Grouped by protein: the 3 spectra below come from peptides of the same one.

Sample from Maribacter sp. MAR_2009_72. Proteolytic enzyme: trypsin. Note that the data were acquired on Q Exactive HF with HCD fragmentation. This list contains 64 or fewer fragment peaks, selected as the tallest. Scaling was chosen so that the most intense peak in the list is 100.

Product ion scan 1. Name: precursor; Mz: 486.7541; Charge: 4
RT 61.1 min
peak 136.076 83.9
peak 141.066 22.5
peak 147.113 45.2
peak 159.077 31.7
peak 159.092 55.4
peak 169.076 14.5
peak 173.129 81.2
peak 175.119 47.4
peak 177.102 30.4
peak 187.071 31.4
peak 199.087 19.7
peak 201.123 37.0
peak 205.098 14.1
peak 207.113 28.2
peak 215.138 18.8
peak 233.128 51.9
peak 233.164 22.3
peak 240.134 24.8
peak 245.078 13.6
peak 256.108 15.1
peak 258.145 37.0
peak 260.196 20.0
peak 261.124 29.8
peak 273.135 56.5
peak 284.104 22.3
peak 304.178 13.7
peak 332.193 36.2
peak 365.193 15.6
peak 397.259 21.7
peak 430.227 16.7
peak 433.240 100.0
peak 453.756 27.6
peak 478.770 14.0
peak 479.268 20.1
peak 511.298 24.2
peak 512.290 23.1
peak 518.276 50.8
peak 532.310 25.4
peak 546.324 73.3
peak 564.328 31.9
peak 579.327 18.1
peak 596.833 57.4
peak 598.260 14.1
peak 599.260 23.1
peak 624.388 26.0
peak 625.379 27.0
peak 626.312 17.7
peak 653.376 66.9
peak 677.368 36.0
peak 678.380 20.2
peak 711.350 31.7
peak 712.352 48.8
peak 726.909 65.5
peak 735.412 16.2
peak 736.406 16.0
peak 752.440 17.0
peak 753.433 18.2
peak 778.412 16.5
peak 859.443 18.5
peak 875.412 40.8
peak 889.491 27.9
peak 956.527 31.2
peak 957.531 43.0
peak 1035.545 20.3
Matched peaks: 147.113 is y1, 258.145 is y2-NH3, 304.178 is b5 2+, 332.193 is y3, 433.240 is y4, 453.756 is b8 2+, 518.276 is b9 2+, 546.324 is y5, 677.368 is y6, 778.412 is y7, 1035.545 is b9
Peptide call: KLIDHAIDEMTMITGQK
Estimated confidence: secure, 99%
Could also be: n/a

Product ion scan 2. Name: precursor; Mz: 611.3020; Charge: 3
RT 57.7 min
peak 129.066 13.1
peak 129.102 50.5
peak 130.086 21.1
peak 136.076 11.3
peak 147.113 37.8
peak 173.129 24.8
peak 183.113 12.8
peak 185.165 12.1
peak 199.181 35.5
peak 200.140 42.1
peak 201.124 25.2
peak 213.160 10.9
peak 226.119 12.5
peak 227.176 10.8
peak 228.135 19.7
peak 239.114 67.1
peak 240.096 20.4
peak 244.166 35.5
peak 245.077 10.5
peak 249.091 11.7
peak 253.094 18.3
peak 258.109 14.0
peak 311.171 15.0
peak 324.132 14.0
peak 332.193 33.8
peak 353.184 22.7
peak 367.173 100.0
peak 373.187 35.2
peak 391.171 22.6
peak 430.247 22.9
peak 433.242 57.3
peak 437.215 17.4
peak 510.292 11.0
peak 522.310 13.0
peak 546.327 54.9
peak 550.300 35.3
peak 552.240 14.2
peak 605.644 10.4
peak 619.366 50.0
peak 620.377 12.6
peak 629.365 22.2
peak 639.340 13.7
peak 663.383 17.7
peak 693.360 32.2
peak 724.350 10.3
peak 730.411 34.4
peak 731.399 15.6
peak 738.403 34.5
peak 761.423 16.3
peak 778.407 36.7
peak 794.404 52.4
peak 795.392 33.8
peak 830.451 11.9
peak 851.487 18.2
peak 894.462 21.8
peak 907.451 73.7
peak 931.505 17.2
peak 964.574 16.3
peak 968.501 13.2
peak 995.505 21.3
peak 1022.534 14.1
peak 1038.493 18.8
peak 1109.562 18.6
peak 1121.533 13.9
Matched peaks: 129.102 is y1-H2O, 130.086 is y1-NH3, 147.113 is y1, 199.181 is a2, 227.176 is b2, 324.132 is DHA internal, 332.193 is y3, 433.242 is y4, 437.215 is IDHA internal, 546.327 is y5, 550.300 is b5, 629.365 is y6-CH4SO, 663.383 is b6, 693.360 is y6, 730.411 is y7-CH4SO, 778.407 is b7, 794.404 is y7, 907.451 is b8, 1038.493 is b9, 1121.533 is b10-H2O
Peptide call: LIDHAIDEMTM(ox)ITGQK
Estimated confidence: secure, 99%
Could also be: n/a
Likely co-fragmented peptide: NLTVAFM(ox)PWK/2 at m/z 611.82, with 228.135 is b2, 430.247 is y3, 724.350 is y5, 795.392 is y6, 995.505 is y8

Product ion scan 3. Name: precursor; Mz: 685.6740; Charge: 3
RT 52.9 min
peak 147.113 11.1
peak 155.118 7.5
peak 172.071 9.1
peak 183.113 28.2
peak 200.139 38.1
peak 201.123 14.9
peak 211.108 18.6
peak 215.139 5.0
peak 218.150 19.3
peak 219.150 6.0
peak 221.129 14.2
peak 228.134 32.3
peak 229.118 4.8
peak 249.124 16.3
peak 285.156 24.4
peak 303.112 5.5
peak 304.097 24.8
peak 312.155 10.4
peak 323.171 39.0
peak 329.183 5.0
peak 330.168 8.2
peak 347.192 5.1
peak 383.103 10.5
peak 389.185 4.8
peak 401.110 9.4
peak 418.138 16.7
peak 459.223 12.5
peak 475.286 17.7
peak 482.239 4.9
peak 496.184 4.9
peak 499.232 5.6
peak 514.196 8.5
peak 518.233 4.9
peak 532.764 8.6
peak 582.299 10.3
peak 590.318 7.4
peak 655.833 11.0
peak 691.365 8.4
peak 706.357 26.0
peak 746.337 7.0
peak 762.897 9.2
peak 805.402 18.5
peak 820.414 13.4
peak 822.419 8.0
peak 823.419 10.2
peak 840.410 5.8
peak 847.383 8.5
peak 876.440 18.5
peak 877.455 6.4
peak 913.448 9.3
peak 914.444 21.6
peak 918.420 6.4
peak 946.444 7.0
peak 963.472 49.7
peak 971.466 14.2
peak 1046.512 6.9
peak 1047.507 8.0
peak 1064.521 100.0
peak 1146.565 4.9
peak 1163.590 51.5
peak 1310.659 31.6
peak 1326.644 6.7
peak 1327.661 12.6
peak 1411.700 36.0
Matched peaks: 147.113 is y1, 172.071 is NG internal, 200.139 is a2, 201.123 is y2-NH3, 211.108 is b2-NH3, 215.139 is IT internal, 218.150 is y2, 221.129 is TF-CO internal, 228.134 is b2, 229.118 is DI internal, 249.124 is TF internal, 285.156 is b3, 303.112 is NGM internal, 304.097 is GMD internal, 329.183 is y3-H2O, 330.168 is y3-NH3, 347.192 is y3, 418.138 is NGMD internal, 459.223 is NTDK internal, 475.286 is y4, 482.239 is y9 2+, 514.196 is b5-NH3, 532.764 is y10 2+, 582.299 is y11 2+, 590.318 is y5, 655.833 is y12 2+, 691.365 is y6, 706.357 is y13 2+, 762.897 is y14 2+, 805.402 is y7, 820.414 is y15 2+, 876.440 is y8, 914.444 is y17 2+, 946.444 is y9-NH3, 963.472 is y9, 971.466 is y18 2+, 1046.512 is y10-H2O, 1047.507 is y10-H2O 13C, 1064.521 is y10, 1146.565 is y11-NH3, 1163.590 is y11, 1310.659 is y12, 1411.700 is y13
Peptide call: INGMDITFVTSANTDKEAK
Estimated confidence: secure, 99%
Could also be: n/a

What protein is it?
Large ribosomal subunit protein uL5 (rplE, A0A1H4NB15, Maribacter dokdonensis).

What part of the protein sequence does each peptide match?
KLIDHAIDEMTMITGQK (51-67), LIDHAIDEMTMITGQK (52-67), INGMDITFVTSANTDKEAK (152-170).

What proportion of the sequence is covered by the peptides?
36 of its 183 residues (20%).